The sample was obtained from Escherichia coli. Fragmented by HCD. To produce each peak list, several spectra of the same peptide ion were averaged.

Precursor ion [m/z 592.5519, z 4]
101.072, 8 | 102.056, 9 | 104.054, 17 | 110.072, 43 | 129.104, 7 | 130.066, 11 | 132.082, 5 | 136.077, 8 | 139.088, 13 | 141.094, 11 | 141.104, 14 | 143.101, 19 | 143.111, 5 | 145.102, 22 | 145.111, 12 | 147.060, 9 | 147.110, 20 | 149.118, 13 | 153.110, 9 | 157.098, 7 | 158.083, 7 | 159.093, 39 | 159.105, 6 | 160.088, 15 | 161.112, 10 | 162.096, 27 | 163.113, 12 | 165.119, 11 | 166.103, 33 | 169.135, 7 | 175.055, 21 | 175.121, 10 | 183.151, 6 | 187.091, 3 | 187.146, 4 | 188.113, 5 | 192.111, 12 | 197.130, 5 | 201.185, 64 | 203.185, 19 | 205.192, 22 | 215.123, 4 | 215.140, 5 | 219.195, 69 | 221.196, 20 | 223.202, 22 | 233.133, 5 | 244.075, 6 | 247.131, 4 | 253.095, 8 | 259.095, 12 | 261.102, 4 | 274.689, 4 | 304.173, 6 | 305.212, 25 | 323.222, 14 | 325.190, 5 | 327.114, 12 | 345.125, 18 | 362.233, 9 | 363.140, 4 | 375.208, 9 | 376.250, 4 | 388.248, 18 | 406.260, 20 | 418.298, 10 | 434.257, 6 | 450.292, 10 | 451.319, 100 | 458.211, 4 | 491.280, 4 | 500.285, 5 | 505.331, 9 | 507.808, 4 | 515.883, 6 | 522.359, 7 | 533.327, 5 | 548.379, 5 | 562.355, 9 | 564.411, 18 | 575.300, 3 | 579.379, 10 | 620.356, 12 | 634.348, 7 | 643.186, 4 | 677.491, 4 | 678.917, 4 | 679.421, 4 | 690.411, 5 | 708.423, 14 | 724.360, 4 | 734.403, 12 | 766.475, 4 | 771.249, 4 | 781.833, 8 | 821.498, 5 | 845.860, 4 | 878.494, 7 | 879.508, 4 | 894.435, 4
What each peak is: 451.319 = y1+, 110.072 = imm(H), 159.093 = imm(W), 305.212 = cleaved tag, 406.260 = b1+, 564.411 = y2+, 620.356 = b3+, 734.403 = b4+, 505.331 = b2+, 101.072 = imm(Q), 781.833 = b10++, 724.360 = y9++, 845.860 = b11++, 677.491 = y3+
Top hit: [+304.2054]-TVDNWC[+57.0215]DDHDQILK[+304.2054] (0.99)
Matched intensity: 25%
Cleavages seen: 9 of 13
Source protein: Exu regulon transcriptional regulator (exuR, P0ACL2)
Protein positions: 187-200
Species: Escherichia coli